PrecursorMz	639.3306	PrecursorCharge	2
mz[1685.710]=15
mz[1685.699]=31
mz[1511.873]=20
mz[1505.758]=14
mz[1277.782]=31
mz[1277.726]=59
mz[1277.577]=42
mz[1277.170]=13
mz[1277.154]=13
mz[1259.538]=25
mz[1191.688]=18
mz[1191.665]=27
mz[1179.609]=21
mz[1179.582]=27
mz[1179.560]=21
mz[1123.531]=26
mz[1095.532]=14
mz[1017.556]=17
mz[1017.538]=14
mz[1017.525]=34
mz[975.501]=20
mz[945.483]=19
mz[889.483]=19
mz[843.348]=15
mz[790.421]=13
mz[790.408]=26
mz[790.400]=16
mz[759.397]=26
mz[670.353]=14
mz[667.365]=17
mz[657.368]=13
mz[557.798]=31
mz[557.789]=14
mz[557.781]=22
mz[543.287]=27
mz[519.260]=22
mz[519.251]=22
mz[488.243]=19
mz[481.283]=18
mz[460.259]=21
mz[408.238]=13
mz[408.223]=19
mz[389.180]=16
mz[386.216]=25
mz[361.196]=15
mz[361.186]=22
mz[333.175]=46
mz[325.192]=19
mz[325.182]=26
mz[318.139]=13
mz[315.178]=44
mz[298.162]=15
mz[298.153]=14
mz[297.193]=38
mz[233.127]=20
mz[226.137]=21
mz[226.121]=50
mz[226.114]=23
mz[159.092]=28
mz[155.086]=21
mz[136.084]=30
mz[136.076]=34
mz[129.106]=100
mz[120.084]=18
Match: YPGAVTVAWKAD
Chance of being right: 99%
Chemical formula: C60H88N14O17 | Calculated mass: 1276.6452 Da | Error: +1.1 ppm | Intensity explained: 25% | Backbone bonds with an ion: 7 of 11 | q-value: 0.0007 | Measured neutral mass: 1276.647 Da | Stretches of unproven order: T6-A8, K10-D12
Peak labels:
immonium Y 136.076
immonium W 159.092
a2 233.127
b3 318.139
y3 333.175
a4 361.186
AWK internal 386.216
b4 389.180
b5 488.243
y4 519.260
y11^2+ 557.798
b7-H2O 670.353
b8 759.397
y7 790.408
y8 889.483
b9 945.483
y10 1017.538

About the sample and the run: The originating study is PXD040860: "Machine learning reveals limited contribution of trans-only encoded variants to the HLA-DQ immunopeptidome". The biological source of the sample is Homo sapiens. Peptides analyzed as is, no protease digest. Run on TripleTOF 5600.